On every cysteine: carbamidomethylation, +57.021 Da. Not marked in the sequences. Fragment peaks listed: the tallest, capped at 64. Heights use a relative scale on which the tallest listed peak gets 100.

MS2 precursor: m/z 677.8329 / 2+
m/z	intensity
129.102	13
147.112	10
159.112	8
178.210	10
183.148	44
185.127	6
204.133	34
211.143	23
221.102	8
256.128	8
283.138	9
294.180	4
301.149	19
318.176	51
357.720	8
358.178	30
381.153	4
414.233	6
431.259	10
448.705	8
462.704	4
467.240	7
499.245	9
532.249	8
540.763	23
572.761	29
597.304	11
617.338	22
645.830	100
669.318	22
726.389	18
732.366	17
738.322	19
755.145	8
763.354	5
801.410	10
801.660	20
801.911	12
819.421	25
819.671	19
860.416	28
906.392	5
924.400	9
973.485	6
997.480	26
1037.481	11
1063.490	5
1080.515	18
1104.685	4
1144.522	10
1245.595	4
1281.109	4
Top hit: PIM(+15.99)HQDWLNGK - 99%
Modified residues: oxidation on M3
Chemical formula: C60H91N17O17S
Calculated monoisotopic mass: 1353.6500 Da
Mass error: +1.0 ppm
Intensity explained: 73%
Cleavages seen: 9 of 10
Measured neutral mass: 1353.651 Da
Termini: one end was not made by the enzyme
Residues the ladder does not order: P1-I2
Fragment annotation:
ion	m/z
parent-CH4SO^2	645.83
y3	318.18
a2	183.15
y2	204.13
b3	358.18
y9^2	572.76
y7	860.42
y8	997.48
b2	211.14
y9-CH4SO^2	540.76
y5	617.34
parent-NH3^2	669.32
y3-NH3	301.15
b6	738.32
y9-CH4SO	1080.52
y6	732.37
y1-H2O	129.10
b8	1037.48
y4	431.26
y1	147.11
y9	1144.52
y8^2	499.25
b7	924.40
b8-CH4SO	973.49
y4-NH3	414.23
b7-H2O	906.39
b7^2	462.70
b3-CH4SO	294.18
internal HQD	381.15

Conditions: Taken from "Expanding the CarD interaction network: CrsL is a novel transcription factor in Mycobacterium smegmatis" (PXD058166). Taxon: Mycolicibacterium smegmatis. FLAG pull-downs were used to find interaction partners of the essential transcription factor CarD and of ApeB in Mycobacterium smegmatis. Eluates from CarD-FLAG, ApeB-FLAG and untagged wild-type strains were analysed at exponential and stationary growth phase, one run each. Recorded for this sample: material: cells; genotype: CarD-FLAG; treatment: anhydrotetracycline induction; dose: 1 ng/mL anhydrotetracycline; time: exponential phase (6 h); medium: Middlebrook 7H9 with 0.2% glycerol and 0.05% Tween 80; extract: anti-FLAG immunoprecipitation eluate. The digest was prepared with trypsin. Fragmentation by HCD; spectra measured on Orbitrap Fusion Lumos.